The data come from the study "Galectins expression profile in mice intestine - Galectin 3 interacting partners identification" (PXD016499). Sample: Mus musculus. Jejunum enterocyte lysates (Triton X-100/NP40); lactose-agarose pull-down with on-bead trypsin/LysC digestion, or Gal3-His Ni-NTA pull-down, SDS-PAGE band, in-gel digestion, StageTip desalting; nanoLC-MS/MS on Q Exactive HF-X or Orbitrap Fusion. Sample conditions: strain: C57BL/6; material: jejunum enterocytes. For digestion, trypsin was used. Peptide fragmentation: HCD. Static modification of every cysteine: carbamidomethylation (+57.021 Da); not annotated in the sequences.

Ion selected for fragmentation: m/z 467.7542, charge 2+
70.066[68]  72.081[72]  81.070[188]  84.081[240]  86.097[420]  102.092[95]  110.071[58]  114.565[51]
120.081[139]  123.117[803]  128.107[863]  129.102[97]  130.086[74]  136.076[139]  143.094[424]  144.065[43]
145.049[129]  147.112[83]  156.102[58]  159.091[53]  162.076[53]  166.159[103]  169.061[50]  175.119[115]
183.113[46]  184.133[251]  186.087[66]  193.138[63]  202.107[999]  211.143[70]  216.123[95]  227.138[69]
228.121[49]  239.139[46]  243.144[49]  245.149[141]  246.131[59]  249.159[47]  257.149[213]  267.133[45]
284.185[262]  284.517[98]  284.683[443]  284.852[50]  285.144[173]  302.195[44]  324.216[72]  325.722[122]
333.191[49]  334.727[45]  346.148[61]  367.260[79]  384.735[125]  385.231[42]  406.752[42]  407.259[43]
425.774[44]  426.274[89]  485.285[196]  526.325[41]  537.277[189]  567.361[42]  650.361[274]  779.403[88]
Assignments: a1 128.107; L/I immonium 86.097; y5 650.361; a2 257.149; y4 537.277; b2 285.144; Y immonium 136.076; y1 175.119; y6 779.403; b1 156.102; b2-18 267.133
Assignment: [+42.0106]-LELAQYR (tentative, 40%)